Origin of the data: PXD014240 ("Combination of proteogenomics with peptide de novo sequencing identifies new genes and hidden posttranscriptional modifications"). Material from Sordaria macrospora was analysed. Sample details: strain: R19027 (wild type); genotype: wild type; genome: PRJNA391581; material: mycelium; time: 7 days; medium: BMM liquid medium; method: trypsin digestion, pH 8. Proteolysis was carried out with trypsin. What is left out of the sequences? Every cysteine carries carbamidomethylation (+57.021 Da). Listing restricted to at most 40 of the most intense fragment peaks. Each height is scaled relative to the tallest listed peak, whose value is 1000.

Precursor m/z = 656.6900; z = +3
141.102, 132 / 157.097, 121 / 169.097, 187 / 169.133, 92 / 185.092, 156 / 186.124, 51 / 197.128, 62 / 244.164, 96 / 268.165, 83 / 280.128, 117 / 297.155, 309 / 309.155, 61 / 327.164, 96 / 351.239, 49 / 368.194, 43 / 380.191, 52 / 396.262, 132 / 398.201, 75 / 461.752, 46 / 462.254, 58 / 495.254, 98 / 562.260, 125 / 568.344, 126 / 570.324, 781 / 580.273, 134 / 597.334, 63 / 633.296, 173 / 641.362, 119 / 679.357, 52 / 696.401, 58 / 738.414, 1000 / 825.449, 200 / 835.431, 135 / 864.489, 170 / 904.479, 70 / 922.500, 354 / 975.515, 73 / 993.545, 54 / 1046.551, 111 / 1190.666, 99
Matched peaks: 244.164 -> y2 +PK, 570.324 -> y5 +PTQ, 641.362 -> y6 +A, 738.414 -> y7 +P, 825.449 -> y8 +S, 922.500 -> y9 +P, 461.752 -> y9++, 993.545 -> y10 +A, 280.128 -> b3 +(pyro)-QAP, 580.273 -> b6 +AQT, 975.515 -> b10, 1046.551 -> b11 +A, 904.479 -> y9-H2O, 562.260 -> b6-H2O, 633.296 -> b7-H2O, 141.102 -> internal AP-CO, 157.097 -> internal PS-CO, 169.097 -> internal AP, 169.133 -> internal PV-CO, 185.092 -> internal PS, 197.128 -> internal PV, 268.165 -> internal PVA, 297.155 -> internal PAQ, 309.155 -> internal PTQ-H2O, 327.164 -> internal PTQ, 368.194 -> internal APAQ, 396.262 -> internal AKPV, 398.201 -> internal PAQT, 495.254 -> internal PAPTQ, 597.334 -> internal PAQTAK
Peptide call: (pyro)-QAPAQTAKPVAPSPAPTQPK
Confidence in the match: 0.90
Other candidates: none
Mods: cyclisation to pyroglutamate on the N-terminus
Calculated mass: 1967.0476 Da
Mass error: +0.3 ppm
Order taken from the database: Q1-P3, A4-T6, A7-V10, P16-Q18, P19-K20